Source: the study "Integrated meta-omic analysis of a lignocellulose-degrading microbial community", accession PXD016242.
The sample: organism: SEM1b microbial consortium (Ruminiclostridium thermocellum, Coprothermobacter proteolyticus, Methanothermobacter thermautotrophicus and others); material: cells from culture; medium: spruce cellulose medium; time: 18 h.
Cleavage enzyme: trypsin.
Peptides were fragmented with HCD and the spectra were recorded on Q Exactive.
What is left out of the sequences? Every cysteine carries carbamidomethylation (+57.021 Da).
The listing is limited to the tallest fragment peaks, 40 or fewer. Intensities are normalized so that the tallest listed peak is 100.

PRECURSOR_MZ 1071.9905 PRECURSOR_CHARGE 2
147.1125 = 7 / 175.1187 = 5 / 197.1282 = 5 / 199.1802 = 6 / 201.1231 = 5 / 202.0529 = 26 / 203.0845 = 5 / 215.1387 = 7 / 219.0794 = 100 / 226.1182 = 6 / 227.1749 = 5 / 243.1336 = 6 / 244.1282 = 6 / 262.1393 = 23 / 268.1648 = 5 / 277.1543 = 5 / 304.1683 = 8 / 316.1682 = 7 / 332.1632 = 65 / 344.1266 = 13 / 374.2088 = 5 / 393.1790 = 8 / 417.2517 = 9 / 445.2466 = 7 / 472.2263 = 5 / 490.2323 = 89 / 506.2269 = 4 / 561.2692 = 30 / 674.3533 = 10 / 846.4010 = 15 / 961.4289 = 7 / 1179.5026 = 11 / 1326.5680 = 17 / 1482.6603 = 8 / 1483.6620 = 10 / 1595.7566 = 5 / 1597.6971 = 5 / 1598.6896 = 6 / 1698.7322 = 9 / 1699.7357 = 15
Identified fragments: 219.0794 b2, 490.2323 y4, 332.1632 b3, 561.2692 y5, 262.1393 y2, 1326.5680 y12, 1699.7357 y16 M+1, 846.4010 y8, 344.1266 internal PMD, 1179.5026 y11, 1483.6620 y14 M+1, 674.3533 y6, 1698.7322 y16, 417.2517 a4, 1482.6603 y14, 304.1683 a3, 393.1790 y3, 147.1125 y1, 215.1387 internal IT, 961.4289 y9, 445.2466 b4, 1598.6896 y15 M+1, 244.1282 y2-H2O, 199.1802 internal II-CO, 1597.6971 y15, 227.1749 internal II, 268.1648 b3-CH4SO, 472.2263 y4-H2O, 197.1282 internal IT-H2O, 374.2088 internal M(ox)II
First choice: AM(ox)IITDGVFSMDGDIAPMDK
Conf.: 99%
Modifications: oxidation on M2
Theoretical neutral mass: 2141.9683 Da
Explained intensity: 87%
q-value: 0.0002
Precursor neutral mass: 2141.966 Da